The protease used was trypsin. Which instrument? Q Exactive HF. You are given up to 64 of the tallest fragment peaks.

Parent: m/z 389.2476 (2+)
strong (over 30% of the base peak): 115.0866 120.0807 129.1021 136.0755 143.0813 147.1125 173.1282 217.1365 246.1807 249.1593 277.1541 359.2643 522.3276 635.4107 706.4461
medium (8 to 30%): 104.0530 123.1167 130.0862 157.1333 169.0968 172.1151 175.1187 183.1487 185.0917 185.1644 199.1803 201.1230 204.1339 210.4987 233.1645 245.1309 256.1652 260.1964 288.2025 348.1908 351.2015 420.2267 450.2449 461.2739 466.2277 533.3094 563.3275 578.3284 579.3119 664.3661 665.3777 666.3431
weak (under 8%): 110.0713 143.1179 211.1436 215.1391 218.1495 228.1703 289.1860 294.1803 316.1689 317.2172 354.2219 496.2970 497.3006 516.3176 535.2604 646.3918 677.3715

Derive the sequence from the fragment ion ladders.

For precursor m/z 389.2476 and charge 2+: neutral mass 776.481 Da.

Beginning at water plus a proton (19.018), read the y ions from the C-terminus:
y1 147.1125: +128.0947 = K
y2 246.1807: +99.0682 = V
y3 359.2643: +113.0836 = L/I
y4 522.3276: +163.0633 = Y
y5 635.4107: +113.0831 = L/I
y6 706.4461: +71.0354 = A
From the last y ion to the intact peptide (MH+): 71.04 = A

b series (read from the N-terminus; start 1.007, a proton):
b2 143.0813: +142.0740 = possibly A + A
b3 256.1652: +113.0839 = L/I

Answer: the peptide is AALYLVK, with calculated mass 776.480 Da. The ladders do not distinguish L from I.

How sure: confident
Identified fragments:
ion	m/z
a2	115.0866
y1-H2O	129.1021
y1-NH3	130.0862
imm Y	136.0755
b2	143.0813
y1	147.1125
a3	228.1703
y2	246.1807
b3	256.1652
internal-ALY	348.1908
y3	359.2643
internal-ALYL	461.2739
y4	522.3276
y5	635.4107
y6	706.4461